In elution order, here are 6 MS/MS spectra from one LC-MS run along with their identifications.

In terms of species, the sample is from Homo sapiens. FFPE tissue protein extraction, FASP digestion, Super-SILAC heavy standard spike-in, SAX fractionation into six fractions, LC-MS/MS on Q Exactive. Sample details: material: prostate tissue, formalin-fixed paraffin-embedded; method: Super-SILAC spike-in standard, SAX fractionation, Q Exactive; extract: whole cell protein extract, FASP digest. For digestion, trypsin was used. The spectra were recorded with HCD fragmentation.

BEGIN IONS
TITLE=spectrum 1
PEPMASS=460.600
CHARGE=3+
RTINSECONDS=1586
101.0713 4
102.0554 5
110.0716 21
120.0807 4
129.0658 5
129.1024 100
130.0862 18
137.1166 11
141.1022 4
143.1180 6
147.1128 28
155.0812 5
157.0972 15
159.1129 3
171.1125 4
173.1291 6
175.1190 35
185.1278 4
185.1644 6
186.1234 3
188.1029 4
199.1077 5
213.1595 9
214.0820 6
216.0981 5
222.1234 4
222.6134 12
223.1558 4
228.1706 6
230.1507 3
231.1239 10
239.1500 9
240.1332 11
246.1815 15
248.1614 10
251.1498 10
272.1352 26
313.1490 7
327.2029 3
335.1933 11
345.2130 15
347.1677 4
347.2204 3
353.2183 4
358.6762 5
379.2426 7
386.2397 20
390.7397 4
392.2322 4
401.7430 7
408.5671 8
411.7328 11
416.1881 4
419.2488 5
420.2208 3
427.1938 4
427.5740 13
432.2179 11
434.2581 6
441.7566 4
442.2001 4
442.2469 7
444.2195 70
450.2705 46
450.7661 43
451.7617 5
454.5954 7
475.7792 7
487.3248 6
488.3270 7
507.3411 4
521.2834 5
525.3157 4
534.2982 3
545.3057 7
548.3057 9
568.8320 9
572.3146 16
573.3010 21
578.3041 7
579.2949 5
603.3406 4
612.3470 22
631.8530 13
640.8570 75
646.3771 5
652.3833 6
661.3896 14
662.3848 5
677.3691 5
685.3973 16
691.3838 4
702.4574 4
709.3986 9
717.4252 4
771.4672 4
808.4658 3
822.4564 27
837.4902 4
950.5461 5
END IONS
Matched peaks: 110.0716 immonium H, 129.1024 a2, 155.0812 internal-PG, 157.0972 b2, 175.1190 y1, 222.6134 y4²⁺, 223.1558 internal-HL-CO, 228.1706 internal-VK, 251.1498 internal-HL, 272.1352 y2-H2O, 313.1490 b4-H2O, 347.1677 y3, 379.2426 internal-KHL, 408.5671 y11³⁺, 411.7328 y7²⁺, 427.1938 y4-NH3, 427.5740 y12³⁺, 444.2195 y4, 454.5954 precursor-H2O³⁺, 475.7792 y8²⁺, 507.3411 internal-KHLK, 525.3157 y9²⁺, 568.8320 y10²⁺, 572.3146 y5, 603.3406 b12²⁺, 612.3470 y11²⁺, 631.8530 y12-H2O²⁺, 640.8570 y12²⁺, 677.3691 b7-H2O, 685.3973 y6, 808.4658 b8, 822.4564 y7, 950.5461 y8
ID: VGSSVKHLKPGDR (prob. 90%)
Mods: none
Likely also present: QKLNVSTK, charge 2, m/z 459.27; its peaks: 147.1128 y1, 248.1614 y2, 335.1933 y3, 434.2581 y4, 548.3057 y5, 661.3896 y6

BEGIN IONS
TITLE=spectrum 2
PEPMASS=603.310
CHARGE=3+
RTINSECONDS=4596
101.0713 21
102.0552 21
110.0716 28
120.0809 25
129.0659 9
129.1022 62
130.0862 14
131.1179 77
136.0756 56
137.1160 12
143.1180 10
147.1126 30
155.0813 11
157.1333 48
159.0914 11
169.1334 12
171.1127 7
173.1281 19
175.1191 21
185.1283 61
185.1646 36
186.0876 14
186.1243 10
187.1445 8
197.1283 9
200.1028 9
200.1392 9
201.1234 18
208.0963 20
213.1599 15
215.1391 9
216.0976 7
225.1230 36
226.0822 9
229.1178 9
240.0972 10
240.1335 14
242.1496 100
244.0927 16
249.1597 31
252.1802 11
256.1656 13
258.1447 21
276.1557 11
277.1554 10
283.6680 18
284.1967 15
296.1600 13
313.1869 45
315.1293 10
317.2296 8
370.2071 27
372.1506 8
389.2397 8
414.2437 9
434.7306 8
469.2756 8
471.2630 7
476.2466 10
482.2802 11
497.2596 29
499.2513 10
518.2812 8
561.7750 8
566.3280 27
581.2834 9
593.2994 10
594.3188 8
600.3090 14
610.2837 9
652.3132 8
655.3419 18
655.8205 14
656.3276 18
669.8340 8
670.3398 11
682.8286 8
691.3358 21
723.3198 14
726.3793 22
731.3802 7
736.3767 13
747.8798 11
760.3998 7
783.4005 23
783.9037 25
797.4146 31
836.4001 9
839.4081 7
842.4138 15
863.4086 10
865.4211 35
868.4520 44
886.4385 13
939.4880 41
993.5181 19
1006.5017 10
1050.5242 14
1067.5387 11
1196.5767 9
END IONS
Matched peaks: 101.0713 immonium Q, 102.0552 immonium E, 110.0716 immonium H, 129.1022 y1-H2O, 130.0862 y1-NH3, 147.1126 y1, 225.1230 b2-NH3, 242.1496 b2, 256.1656 internal-ALA, 258.1447 y2-H2O, 276.1557 y2, 296.1600 b3-NH3, 313.1869 b3, 315.1293 internal-ANE, 370.2071 internal-ALAN, 372.1506 internal-NEQ, 389.2397 y3, 434.7306 y8²⁺, 518.2812 y4, 594.3188 b6-NH3, 655.3419 y5, 655.8205 y12²⁺, 656.3276 y12²⁺ iso1, 682.8286 y13-NH3²⁺, 691.3358 y13²⁺, 726.3793 y6, 747.8798 y14²⁺, 783.4005 y15²⁺, 783.9037 y15²⁺ iso1, 797.4146 y7, 868.4520 b8, 939.4880 b9, 1050.5242 y10-NH3, 1067.5387 y10
ID: LQALANEQAAAAHELEK with an M+1 precursor (prob. 90%)
Mods: none

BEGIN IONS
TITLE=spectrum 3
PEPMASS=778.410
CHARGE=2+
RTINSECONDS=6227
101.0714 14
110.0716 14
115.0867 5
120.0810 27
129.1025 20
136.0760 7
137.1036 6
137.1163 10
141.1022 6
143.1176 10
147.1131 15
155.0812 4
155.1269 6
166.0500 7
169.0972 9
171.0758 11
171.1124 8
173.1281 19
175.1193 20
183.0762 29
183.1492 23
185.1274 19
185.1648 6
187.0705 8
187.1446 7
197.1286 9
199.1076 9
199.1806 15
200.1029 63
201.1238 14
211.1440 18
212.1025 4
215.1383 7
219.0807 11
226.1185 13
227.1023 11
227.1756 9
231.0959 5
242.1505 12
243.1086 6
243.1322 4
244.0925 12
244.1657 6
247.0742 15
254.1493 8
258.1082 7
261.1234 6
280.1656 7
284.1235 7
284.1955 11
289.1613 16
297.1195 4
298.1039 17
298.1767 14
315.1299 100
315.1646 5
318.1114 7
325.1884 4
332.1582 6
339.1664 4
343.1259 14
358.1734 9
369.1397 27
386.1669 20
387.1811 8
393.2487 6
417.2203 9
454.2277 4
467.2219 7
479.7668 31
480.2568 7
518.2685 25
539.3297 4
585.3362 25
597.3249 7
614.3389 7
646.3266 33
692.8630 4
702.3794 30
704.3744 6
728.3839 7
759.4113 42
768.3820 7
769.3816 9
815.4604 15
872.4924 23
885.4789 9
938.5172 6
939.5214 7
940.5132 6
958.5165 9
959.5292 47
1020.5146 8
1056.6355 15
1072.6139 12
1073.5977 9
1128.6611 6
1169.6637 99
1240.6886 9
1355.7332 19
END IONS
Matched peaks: 101.0714 immonium Q, 141.1022 internal-AP-CO, 169.0972 internal-AP, 173.1281 internal-LS-CO, 175.1193 y1, 183.0762 b2-NH3, 183.1492 internal-PL-CO, 187.0705 internal-DA, 199.1806 internal-LL-CO, 200.1029 b2, 201.1238 internal-LS, 211.1440 internal-PL, 227.1756 internal-LL, 242.1505 internal-LQ, 243.1086 internal-QGG, 244.0925 internal-QD, 280.1656 internal-PLS-H2O, 284.1235 internal-DAP, 289.1613 y3, 297.1195 b3-H2O, 298.1039 b3-NH3, 298.1767 internal-PLS, 315.1299 b3, 358.1734 a4, 369.1397 b4-NH3, 386.1669 b4, 417.2203 y4, 518.2685 y5, 585.3362 y11²⁺, 646.3266 y6, 759.4113 y7, 872.4924 y8, 959.5292 y9, 1072.6139 y10, 1169.6637 y11, 1355.7332 y13
ID: AQDAPLSLLQTQGGR with an M+1 precursor (prob. 90%)
Mods: none

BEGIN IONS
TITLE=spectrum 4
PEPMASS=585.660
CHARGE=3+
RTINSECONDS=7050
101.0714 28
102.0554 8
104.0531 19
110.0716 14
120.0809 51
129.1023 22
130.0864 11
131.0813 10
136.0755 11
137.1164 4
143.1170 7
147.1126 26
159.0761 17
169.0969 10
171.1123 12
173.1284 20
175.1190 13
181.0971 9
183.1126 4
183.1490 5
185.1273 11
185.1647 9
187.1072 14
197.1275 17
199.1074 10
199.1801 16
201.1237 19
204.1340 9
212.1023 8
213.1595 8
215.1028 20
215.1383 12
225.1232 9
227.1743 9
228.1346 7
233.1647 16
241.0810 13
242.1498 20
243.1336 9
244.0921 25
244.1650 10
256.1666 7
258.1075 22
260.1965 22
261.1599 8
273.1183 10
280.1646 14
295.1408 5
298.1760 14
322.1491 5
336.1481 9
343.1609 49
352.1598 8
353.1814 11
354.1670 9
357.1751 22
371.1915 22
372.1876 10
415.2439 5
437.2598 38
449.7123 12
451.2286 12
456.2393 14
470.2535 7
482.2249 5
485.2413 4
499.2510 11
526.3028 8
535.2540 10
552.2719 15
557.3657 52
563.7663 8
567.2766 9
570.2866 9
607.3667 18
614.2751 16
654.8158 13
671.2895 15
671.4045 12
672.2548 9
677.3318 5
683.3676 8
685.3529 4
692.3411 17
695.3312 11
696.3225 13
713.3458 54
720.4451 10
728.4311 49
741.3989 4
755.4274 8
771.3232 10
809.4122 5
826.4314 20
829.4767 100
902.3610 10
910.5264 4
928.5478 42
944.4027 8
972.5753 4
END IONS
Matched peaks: 101.0714 immonium Q, 102.0554 immonium E, 129.1023 y1-H2O, 130.0864 y1-NH3, 147.1126 y1, 187.1072 a2, 215.1028 b2, 260.1965 y2, 273.1183 internal-TGN, 280.1646 internal-PTV-H2O, 298.1760 internal-PTV, 343.1609 b3, 353.1814 internal-IQE-H2O, 357.1751 internal-DQI, 371.1915 internal-IQE, 372.1876 internal-VTGN, 415.2439 y8²⁺, 456.2393 b4, 499.2510 internal-QIQE, 557.3657 y5, 567.2766 b5-NH3, 671.4045 y6, 685.3529 a6, 695.3312 b6-H2O, 696.3225 b6-NH3, 713.3458 b6, 728.4311 y7, 809.4122 b7-NH3, 826.4314 b7, 829.4767 y8, 910.5264 y9-H2O, 928.5478 y9
ID: VDQIQEIVTGNPTVIK with an M+1 precursor (prob. 90%)
Mods: none

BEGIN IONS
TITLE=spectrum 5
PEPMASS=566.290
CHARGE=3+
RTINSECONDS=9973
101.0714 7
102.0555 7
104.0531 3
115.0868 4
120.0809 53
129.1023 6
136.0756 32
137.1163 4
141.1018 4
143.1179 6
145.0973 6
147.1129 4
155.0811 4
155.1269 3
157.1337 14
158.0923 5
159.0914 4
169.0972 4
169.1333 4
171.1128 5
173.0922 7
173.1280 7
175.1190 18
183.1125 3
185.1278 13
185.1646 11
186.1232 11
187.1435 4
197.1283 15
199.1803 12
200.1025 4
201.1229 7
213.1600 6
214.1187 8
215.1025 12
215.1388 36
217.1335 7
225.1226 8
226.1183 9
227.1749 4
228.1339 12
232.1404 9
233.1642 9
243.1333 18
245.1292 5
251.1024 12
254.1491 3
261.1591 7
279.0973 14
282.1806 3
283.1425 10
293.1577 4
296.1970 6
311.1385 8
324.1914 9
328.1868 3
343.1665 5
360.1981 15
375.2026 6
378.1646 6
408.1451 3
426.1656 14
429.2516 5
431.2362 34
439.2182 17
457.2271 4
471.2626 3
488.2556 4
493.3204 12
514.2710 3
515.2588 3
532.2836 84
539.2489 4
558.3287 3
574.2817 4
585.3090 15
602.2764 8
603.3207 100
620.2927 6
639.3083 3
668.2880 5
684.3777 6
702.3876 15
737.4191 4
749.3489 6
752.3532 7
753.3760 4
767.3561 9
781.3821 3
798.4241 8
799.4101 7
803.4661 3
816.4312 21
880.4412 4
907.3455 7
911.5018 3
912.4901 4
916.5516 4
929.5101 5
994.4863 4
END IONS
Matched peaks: 101.0714 immonium Q, 102.0555 a1, 120.0809 immonium F, 136.0756 immonium Y, 143.1179 internal-VA-CO, 145.0973 internal-AT-CO, 155.0811 internal-AT-H2O, 158.0923 y1-NH3, 171.1128 internal-VA, 173.0922 internal-AT, 175.1190 y1, 185.1646 internal-LV-CO, 186.1232 internal-NV-CO, 200.1025 internal-AQ, 213.1600 internal-LV, 214.1187 internal-NV, 215.1025 internal-VD, 215.1388 a2, 225.1226 b2-H2O, 228.1339 internal-LN, 232.1404 y2, 233.1642 internal-FL-CO, 243.1333 b2, 251.1024 internal-DY-CO, 261.1591 internal-FL, 279.0973 internal-DY, 283.1425 internal-YF-CO, 293.1577 y6-H2O²⁺, 311.1385 internal-YF, 324.1914 b3-H2O, 328.1868 internal-LVD, 360.1981 y3, 375.2026 internal-FLN, 378.1646 internal-VDY, 426.1656 internal-DYF, 431.2362 y4, 439.2182 b4-H2O, 457.2271 b4, 514.2710 y5-H2O, 515.2588 y5-NH3, 532.2836 y5, 539.2489 internal-DYFL, 585.3090 y6-H2O, 602.2764 b5-H2O, 603.3207 y6, 620.2927 b5, 684.3777 y7-H2O, 702.3876 y7, 749.3489 b6-H2O, 767.3561 b6, 798.4241 y8-H2O, 799.4101 y8-NH3, 816.4312 y8, 880.4412 b7, 911.5018 y9-H2O, 912.4901 y9-NH3, 929.5101 y9, 994.4863 b8
ID: ELVDYFLNVATAQGR with an M+1 precursor (prob. 90%)
Mods: none

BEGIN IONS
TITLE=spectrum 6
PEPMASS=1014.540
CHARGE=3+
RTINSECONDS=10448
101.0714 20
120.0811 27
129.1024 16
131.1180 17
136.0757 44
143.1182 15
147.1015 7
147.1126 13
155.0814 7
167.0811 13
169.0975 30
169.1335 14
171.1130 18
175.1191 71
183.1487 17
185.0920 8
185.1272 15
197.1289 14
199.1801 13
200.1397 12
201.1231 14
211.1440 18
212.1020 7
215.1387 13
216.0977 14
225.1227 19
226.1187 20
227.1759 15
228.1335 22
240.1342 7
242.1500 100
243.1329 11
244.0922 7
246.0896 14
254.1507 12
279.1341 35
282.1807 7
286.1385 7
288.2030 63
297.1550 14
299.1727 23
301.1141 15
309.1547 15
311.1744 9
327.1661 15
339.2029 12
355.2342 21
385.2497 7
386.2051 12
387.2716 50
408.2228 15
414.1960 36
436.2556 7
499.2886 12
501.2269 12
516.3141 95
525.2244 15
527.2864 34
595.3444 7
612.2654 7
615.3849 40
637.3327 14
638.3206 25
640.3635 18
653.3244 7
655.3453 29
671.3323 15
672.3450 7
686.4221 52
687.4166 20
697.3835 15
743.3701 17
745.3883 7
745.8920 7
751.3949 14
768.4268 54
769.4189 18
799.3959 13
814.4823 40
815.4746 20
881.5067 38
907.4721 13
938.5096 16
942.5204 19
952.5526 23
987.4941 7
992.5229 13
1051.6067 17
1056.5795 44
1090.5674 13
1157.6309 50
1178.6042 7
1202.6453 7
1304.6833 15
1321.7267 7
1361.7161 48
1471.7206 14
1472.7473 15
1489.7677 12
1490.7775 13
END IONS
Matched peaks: 101.0714 immonium Q, 120.0811 immonium F, 143.1182 internal-IG-CO, 171.1130 internal-IG, 175.1191 y1, 185.1272 internal-IA, 199.1801 internal-II-CO, 200.1397 internal-NL-CO, 216.0977 internal-TN, 225.1227 b2-NH3, 227.1759 internal-II, 228.1335 internal-NL, 242.1500 b2, 244.0922 internal-DQ, 286.1385 internal-IGD, 288.2030 y2, 299.1727 internal-QIG, 301.1141 internal-GDQ, 355.2342 b3, 386.2051 internal-GTNL, 387.2716 y3, 414.1960 internal-QIGD, 499.2886 y4-NH3, 516.3141 y4, 527.2864 b5, 615.3849 y5, 637.3327 b6-H2O, 638.3206 b6-NH3, 655.3453 b6, 672.3450 y12-H2O²⁺, 686.4221 y6, 745.3883 y13²⁺, 745.8920 y13²⁺ iso1, 751.3949 b7-NH3, 768.4268 b7, 814.4823 y7, 881.5067 b8, 942.5204 y8, 952.5526 b9, 1051.6067 b10, 1056.5795 y9, 1157.6309 y10, 1304.6833 y11, 1361.7161 y12, 1472.7473 y13-NH3, 1489.7677 y13, 1490.7775 y13 iso1
ID: IQIGDQIIAVDGTNLQGFTNQQAVEVLR with an M+1 precursor (prob. 85%)
Mods: none